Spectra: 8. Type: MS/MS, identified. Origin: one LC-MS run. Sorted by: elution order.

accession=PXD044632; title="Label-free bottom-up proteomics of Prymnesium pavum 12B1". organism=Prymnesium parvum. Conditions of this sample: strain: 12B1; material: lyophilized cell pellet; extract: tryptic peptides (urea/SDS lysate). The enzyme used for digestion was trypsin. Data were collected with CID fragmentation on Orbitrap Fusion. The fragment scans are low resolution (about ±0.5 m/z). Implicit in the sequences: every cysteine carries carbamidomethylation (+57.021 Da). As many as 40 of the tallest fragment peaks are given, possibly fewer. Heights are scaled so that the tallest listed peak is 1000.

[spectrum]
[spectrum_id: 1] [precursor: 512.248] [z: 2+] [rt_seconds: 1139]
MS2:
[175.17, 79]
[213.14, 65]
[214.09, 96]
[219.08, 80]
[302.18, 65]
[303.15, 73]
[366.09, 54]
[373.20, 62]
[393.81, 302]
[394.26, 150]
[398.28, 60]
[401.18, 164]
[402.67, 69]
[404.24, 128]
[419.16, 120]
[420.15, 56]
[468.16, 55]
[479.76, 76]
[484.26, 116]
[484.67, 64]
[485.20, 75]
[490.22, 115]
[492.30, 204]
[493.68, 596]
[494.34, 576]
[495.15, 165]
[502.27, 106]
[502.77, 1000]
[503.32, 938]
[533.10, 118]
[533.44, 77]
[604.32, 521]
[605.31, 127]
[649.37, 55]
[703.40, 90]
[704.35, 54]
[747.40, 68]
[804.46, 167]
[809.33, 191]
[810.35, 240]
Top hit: MSTVAETQR isolated at M+1, probability 99%
Formula: C40H71N13O16S
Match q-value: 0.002
Order not shown by the fragments: M1-S2
Ions assigned:
- y1 +R, 175.17
- y2 +Q, 303.15
- y3 +T, 404.24
- y5 +AE, 604.32
- y6 +V, 703.40
- y7 +T, 804.46
- y7^2, 402.67
- b2 +MS, 219.08
- b4 +TV, 419.16
- b5 +A, 490.22
- y7-18^2, 393.81
- b3-18, 302.18
- b4-18, 401.18
- parent-18^2, 502.77
- y5 13C, 605.31

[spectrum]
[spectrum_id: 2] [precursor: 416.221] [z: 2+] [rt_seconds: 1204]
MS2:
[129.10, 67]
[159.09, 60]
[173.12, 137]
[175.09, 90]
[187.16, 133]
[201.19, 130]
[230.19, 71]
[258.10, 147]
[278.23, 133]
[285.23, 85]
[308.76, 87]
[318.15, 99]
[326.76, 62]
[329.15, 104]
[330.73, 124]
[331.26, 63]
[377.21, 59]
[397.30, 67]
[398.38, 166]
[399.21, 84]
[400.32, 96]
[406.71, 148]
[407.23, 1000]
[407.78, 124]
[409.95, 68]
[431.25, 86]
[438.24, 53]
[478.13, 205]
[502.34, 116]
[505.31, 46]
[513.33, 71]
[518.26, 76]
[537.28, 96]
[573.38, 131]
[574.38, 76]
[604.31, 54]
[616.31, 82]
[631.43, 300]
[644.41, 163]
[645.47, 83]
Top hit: DAAAALGNK isolated at M+1, probability 99%
Formula: C34H59N11O13
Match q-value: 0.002
Order not shown by the fragments: D1-A2, G7-K9
Ions assigned:
- y3 +GNK, 318.15
- y4 +L, 431.25
- y5 +A, 502.34
- y6 +A, 573.38
- y7 +A, 644.41
- b2 +DA, 187.16
- b3 +A, 258.10
- b4 +A, 329.15
- b5 +A, 400.32
- b6 +L, 513.33
- y1-18, 129.10
- a2, 159.09
- a3, 230.19
- parent-18^2, 406.71
- y7 13C, 645.47

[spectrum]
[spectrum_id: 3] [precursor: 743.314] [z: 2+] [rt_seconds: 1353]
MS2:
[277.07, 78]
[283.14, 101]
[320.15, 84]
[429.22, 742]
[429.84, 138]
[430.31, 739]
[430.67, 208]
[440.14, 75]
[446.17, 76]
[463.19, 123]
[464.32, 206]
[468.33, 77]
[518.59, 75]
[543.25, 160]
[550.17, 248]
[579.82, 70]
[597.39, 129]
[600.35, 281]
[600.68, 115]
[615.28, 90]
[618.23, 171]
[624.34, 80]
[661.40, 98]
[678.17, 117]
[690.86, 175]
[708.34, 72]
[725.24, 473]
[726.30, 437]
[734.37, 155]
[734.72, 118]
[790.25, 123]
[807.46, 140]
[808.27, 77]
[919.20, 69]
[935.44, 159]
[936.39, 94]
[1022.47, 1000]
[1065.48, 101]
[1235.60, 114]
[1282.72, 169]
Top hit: YSGGVSQEQCADGK, probability 99%
Formula: C59H92N18O25S
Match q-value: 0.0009
Order not shown by the fragments: Y1-S2, G3-V5, C10-D12, G13-K14
Ions assigned:
- y5, 550.17
- y6 +Q, 678.17
- y7 +E, 807.46
- y8 +Q, 935.44
- y8^2, 468.33
- y9 +S, 1022.47
- y12 +GGV, 1235.60
- y12^2, 618.23
- b5, 464.32
- b12, 1282.72
- b5-18, 446.17
- b9-17, 919.20
- b7-18 or y6-17, 661.40
- b8-18 or y7-17, 790.25
- parent-18^2, 734.37

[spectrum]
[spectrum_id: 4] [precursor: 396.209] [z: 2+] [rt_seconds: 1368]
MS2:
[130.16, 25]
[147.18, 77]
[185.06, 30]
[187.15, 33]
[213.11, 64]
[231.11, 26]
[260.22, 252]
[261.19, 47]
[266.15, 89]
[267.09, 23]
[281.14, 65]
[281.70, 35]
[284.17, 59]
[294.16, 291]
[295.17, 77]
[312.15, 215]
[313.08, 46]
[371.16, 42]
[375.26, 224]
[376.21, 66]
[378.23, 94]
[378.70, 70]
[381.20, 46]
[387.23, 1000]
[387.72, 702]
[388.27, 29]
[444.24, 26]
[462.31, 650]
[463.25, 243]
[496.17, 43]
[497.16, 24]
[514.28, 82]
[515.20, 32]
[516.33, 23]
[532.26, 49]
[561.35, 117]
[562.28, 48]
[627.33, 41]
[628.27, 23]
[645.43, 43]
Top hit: ETVSDLK, probability 99%
Formula: C33H58N8O14
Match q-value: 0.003
Order not shown by the fragments: E1-T2
Ions assigned:
- y1 +K, 147.18
- y2 +L, 260.22
- y3 +D, 375.26
- y4 +S, 462.31
- y5 +V, 561.35
- b2 +ET, 231.11
- b5 +VSD, 532.26
- y1-17, 130.16
- y4-18, 444.24
- b2-18, 213.11
- b3-18, 312.15
- b5-18, 514.28
- b6-18, 627.33
- parent-18^2, 387.23
- y3 13C, 376.21
- y4 13C, 463.25
- b5-18 13C, 515.20
- y5 13C, 562.28

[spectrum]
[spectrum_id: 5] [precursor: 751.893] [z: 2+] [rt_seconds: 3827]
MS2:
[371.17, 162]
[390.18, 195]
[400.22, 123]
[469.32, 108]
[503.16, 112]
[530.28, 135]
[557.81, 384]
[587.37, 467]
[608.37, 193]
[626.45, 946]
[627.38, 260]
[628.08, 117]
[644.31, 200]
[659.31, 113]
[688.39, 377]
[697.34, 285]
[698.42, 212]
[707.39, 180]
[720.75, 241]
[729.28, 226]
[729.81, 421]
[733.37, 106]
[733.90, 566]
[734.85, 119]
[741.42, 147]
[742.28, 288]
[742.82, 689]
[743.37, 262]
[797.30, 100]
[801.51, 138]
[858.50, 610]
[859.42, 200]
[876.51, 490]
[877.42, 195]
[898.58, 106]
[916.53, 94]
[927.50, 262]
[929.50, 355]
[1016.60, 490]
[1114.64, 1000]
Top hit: TNTGLSAGLTGGGLQR, probability 90%
Formula: C61H107N21O23
Order not shown by the fragments: T1-N2, T3-L5, G12-R16
Ions assigned:
- y5, 530.28
- y6 +G, 587.37
- y7 +T, 688.39
- y8 +L, 801.51
- y9 +G, 858.50
- y10 +A, 929.50
- y11 +S, 1016.60
- y14^2 +TGL, 644.31
- b10, 916.53
- b5-18, 469.32
- parent-18^2, 742.82
- y9 13C, 859.42

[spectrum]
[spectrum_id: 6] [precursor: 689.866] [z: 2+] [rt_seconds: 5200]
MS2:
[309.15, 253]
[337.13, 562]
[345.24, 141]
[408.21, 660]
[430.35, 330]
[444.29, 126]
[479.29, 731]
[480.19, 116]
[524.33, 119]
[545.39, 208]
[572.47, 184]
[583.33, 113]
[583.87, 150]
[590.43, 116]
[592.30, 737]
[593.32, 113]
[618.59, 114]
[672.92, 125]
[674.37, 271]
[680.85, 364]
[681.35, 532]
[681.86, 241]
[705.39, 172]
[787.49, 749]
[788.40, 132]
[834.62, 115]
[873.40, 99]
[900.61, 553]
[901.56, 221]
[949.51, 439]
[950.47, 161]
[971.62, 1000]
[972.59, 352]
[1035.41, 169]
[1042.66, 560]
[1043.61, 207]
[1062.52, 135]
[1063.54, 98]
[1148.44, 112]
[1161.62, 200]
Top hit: [Formyl]-GNHAAILEDIVAK, probability 85%; else other, probability 15%
Formula: C60H99N17O20
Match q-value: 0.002
Order not shown by the fragments: G1-N2, A12-K13
Ions assigned:
- y4, 430.35
- y5 +D, 545.39
- y6 +E, 674.37
- y7 +L, 787.49
- y8 +I, 900.61
- y9 +A, 971.62
- y10 +A, 1042.66
- y11^2 +H, 590.43
- b3 +[Formyl]-GNH, 337.13
- b4 +A, 408.21
- b5 +A, 479.29
- b6 +I, 592.30
- b7 +L, 705.39
- b9 +ED, 949.51
- b10 +I, 1062.52
- b11 +V, 1161.62
- a3, 309.15
- parent-18^2, 680.85
- b5 13C, 480.19
- b6 13C, 593.32
- y7 13C, 788.40
- y8 13C, 901.56
- b9 13C, 950.47
- y9 13C, 972.59
- y10 13C, 1043.61
- b10 13C, 1063.54

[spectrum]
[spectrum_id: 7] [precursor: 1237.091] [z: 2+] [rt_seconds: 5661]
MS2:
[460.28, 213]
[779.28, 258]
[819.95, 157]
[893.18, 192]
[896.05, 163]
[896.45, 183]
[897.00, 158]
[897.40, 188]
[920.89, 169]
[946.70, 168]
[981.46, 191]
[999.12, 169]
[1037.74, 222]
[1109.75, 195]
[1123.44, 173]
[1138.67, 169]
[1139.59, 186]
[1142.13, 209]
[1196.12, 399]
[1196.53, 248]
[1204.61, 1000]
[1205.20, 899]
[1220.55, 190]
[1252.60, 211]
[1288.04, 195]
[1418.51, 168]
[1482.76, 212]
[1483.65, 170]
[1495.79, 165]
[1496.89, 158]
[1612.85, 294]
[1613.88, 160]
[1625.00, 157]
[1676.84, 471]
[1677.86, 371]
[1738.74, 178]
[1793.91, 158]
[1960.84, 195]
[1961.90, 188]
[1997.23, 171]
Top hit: NNAIVGNIGHFDNEIQM[Oxidation]EALEK isolated at M+1, probability 90%
Formula: C105H166N30O37S
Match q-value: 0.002
Order not shown by the fragments: N1-V5, G6-I8, G9-H10, F11-D12, N13-E14, I15-E18, A19-K22
Ions assigned:
- y4, 460.28
- y10, 1220.55
- y12 +FD, 1482.76
- y14 +GH, 1676.84
- y17 +GNI, 1960.84
- b12, 1252.60
- b14 +NE, 1495.79
- b8-17, 779.28
- y12 13C, 1483.65
- b14 13C, 1496.89
- y14 13C, 1677.86
- y17 13C, 1961.90

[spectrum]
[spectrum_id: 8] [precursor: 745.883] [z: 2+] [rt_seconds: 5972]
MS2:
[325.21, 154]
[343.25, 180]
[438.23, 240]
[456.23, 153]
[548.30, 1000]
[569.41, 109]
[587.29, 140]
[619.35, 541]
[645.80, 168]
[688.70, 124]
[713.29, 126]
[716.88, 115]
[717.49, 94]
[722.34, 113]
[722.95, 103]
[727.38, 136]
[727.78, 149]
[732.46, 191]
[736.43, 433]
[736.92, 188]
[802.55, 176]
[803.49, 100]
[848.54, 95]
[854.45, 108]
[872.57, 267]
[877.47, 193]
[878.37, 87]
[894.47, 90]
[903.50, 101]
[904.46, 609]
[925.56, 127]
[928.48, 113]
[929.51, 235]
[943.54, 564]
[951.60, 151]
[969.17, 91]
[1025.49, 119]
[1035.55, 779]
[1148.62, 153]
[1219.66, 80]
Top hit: SIAAIMN[Deamidated]GLAPEFR, probability 95%
Formula: C66H107N17O20S
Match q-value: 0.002
Order not shown by the fragments: S1-I2, N7-G8, P11-R14
Ions assigned:
- y4, 548.30
- y5 +A, 619.35
- y6 +L, 732.46
- y8 +N[Deamidated]G, 904.46
- y9 +M, 1035.55
- y10 +I, 1148.62
- y11 +A, 1219.66
- y12^2 +A, 645.80
- b4, 343.25
- b5 +I, 456.23
- b6 +M, 587.29
- b9 +N[Deamidated]GL, 872.57
- b10 +A, 943.54
- b4-18, 325.21
- b5-18, 438.23
- b6-18, 569.41
- b9-18, 854.45
- b10-18, 925.56
- parent-18^2, 736.43